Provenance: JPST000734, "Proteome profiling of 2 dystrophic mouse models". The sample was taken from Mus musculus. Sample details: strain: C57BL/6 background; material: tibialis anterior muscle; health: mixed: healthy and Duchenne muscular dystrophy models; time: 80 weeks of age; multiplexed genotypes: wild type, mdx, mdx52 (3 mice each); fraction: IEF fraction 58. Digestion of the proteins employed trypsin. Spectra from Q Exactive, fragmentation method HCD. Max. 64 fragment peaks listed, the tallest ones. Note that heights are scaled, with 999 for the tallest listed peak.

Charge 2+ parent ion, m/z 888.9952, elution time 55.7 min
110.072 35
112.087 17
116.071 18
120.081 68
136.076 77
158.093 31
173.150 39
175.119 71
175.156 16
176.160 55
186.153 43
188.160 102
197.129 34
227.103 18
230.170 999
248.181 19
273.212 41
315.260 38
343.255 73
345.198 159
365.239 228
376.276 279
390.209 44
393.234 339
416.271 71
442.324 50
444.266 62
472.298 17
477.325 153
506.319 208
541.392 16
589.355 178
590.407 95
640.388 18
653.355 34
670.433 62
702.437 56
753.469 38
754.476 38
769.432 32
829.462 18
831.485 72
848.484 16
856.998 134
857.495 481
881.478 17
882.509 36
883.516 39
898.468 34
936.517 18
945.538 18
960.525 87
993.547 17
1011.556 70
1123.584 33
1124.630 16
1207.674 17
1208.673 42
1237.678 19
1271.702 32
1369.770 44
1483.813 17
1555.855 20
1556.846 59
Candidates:
1) (+229.16)-YLM(+15.99)IEEYLTK(+229.16) (0.99)
Modified residues: a TMT 6/10/11-plex tag on the N-terminus, oxidation on M3 and a TMT 6/10/11-plex tag on K10; Chemical formula: C77[13C]8H135N13[15N]2O23S; Theoretical neutral mass: 1775.9785 Da; Error: -1.5 ppm; Share of listed intensity explained: 60%; Bond coverage: 9 of 9; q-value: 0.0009; Protein: BAG family molecular chaperone regulator 3 (Bag3, Q9JLV1); Residues: 456-465; Species: Mus musculus; Measured neutral mass: 1775.976 Da; Order taken from the database: none
Fragment assignments: cleaved tag (230.17); b1 (393.23); y1 (376.28); a1 (365.24); b2 (506.32); b3-CH4SO (589.36); y2 (477.33); precursor-CH4SO++ (857.00); y3 (590.41); b6-CH4SO (960.53); immonium Y (136.08); b5-CH4SO (831.49); y6 (1011.56); b4-CH4SO (702.44); y5 isotope (883.52); y4 (753.47); y5 (882.51); b3 (653.36); b7-CH4SO (1123.58); y8-CH4SO (1207.67); y6-H2O (993.55); y7 (1124.63)